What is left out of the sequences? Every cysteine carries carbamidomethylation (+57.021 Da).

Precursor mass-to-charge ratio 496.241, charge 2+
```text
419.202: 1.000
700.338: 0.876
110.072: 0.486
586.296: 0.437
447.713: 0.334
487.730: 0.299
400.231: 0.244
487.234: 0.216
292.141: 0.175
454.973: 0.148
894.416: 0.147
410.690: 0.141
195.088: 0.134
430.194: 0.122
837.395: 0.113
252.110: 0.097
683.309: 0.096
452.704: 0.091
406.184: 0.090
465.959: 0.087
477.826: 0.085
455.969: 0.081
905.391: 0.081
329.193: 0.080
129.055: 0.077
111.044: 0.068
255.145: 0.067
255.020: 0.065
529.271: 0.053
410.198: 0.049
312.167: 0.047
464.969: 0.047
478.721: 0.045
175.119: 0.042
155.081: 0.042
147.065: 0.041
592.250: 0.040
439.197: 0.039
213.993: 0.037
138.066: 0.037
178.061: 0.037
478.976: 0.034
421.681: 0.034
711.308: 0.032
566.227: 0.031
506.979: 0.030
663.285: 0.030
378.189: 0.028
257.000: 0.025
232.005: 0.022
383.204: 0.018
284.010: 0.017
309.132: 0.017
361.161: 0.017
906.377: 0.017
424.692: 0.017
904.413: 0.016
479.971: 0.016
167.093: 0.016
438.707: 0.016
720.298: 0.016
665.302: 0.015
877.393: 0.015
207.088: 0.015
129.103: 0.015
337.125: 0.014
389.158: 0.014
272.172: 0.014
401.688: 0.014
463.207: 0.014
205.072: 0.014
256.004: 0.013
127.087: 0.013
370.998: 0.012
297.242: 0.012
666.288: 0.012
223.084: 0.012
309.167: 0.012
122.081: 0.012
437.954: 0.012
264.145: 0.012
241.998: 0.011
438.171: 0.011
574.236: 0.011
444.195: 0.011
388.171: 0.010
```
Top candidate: PGHNGEAGPR
Match confidence: very high, 99%
Mods: none
Elemental formula: C40H62N16O14
Monoisotopic mass: 990.4631 Da
Matched intensity: 77%
Protein match: Collagen alpha-1(X) chain (COL10A1, Q03692)
Protein positions: 433-442
Taxon: Homo sapiens
Observed mass: 990.467 Da
Residues the ladder does not order: none
Explained peaks: 110.072 (H immonium), 127.087 (a2+), 155.081 (b2+), 167.093 (int(GH-CO)), 175.119 (y1+), 195.088 (int(GH)), 252.110 (int(HN)), 255.145 (y2-NH3+), 264.145 (a3+), 272.172 (y2+), 292.141 (b3+), 309.132 (int(GHN)), 312.167 (y3-NH3+), 329.193 (y3+), 378.189 (a4+), 383.204 (y4-NH3+), 388.171 (b4-H2O+), 389.158 (b4-NH3+), 400.231 (y4+), 406.184 (b4+), 410.198 (y8-H2O++), 410.690 (y8-NH3++), 419.202 (y8++), 438.171 (int(HNGE)), 438.707 (y9-H2O++), 439.197 (y9-NH3++), 447.713 (y9++), 463.207 (b5+), 487.234 (precursor-H2O++), 487.730 (precursor-NH3++), 529.271 (y5+), 574.236 (b6-H2O+), 586.296 (y6+), 592.250 (b6+), 663.285 (b7+), 683.309 (y7-NH3+), 700.338 (y7+), 837.395 (y8+), 877.393 (y9-NH3+), 894.416 (y9+)

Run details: Species of origin: Homo sapiens. MS2 fragmentation method: HCD.